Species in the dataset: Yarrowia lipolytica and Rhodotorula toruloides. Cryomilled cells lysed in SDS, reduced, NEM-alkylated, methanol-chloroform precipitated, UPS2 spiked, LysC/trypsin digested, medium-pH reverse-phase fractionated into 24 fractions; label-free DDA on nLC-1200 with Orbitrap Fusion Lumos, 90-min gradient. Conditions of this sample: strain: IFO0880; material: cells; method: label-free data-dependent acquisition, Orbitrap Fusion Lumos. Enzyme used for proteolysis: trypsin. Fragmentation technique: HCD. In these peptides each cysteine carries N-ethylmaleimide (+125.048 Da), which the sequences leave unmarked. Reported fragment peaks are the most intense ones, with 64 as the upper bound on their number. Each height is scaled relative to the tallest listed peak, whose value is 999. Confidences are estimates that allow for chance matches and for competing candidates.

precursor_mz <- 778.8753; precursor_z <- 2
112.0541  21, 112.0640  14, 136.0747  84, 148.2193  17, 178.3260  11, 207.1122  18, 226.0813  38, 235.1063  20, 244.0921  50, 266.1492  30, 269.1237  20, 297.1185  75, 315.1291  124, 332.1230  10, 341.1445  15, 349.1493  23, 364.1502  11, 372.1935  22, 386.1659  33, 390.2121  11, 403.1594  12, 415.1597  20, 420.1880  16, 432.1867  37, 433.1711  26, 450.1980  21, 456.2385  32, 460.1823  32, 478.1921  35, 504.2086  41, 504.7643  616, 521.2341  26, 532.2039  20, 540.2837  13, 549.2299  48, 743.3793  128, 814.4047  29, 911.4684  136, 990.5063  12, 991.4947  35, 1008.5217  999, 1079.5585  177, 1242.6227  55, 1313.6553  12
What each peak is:
390.2121  y3
743.3793  y6
911.4684  y8
456.2385  y8^2+
1008.5217  y9
504.7643  y9^2+
1079.5585  y10
540.2837  y10^2+
1242.6227  y11
1313.6553  y12
244.0921  b2
315.1291  b3
478.1921  b4
549.2299  b5
990.5063  y9-18
991.4947  y9-17
226.0813  b2-18
297.1185  b3-18
460.1823  b4-18
532.2039  b5-17
450.1980  a4
521.2341  a5
207.1122  internal-AY-28
235.1063  internal-AY
266.1492  internal-APP
349.1493  internal-NAY
420.1880  internal-NAYA
136.0747  Imm-Y
Candidate: ENAYAPPAPQQSQR [99%]
Modifications: none
Monoisotopic mass: 1555.7379 Da
Intensity explained: 90%
Bond coverage: 7 of 13
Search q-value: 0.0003
Precursor neutral mass: 1555.736 Da